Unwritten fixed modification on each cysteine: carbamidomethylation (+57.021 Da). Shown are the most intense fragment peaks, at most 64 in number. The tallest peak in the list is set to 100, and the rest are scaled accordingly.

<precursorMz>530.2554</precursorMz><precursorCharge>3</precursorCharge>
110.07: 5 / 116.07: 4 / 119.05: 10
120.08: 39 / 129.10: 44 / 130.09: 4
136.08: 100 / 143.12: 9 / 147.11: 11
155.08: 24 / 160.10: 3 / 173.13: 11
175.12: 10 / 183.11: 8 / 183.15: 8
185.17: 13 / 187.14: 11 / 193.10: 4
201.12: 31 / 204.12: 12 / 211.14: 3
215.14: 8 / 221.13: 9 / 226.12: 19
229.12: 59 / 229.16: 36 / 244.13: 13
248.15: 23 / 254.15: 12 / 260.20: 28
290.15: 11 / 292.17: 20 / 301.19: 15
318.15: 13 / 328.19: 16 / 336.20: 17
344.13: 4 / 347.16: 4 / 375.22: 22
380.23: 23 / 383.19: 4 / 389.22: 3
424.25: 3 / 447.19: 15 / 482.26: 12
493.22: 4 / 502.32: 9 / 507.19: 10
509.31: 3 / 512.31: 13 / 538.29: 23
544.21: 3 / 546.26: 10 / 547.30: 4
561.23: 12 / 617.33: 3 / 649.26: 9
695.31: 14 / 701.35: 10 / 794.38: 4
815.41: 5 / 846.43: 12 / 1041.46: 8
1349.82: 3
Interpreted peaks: {"immonium Y": 136.08, "a2": 201.12, "b2": 229.12, "internal-VPG": 254.15, "y2": 260.20, "internal-PGY": 318.15, "b3": 328.19, "y3": 375.22, "internal-EVPG": 383.19, "internal-PGYE": 447.19, "b5": 482.26, "y4": 538.29, "internal-PGYEN": 561.23, "y5": 701.35}
Ranking:
1) VEVPGYENYYDKL (confident, 99%)
Mods: none
Theoretical neutral mass: 1587.7457 Da
Intensity explained: 39%
Bond coverage: 7 of 12
Protein match: Elongation factor 2 (SMACR_00852, A0A8S9A7J5)
Organism: Sordaria macrospora
Measured neutral mass: 1587.744 Da

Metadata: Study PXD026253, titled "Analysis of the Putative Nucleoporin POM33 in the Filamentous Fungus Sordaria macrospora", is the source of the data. Sample species: Sordaria macrospora. The sample: material: mycelium; medium: biomalt maize medium (BMM), liquid; time: 3 days growth; extract: anti-TagRFP-T pulldown, in-gel tryptic digest. Peptides were produced with trypsin as the protease. The measurements were made on Q Exactive HF. Fragment m/z values are singly charged equivalents where a charge could be assigned, and as recorded otherwise.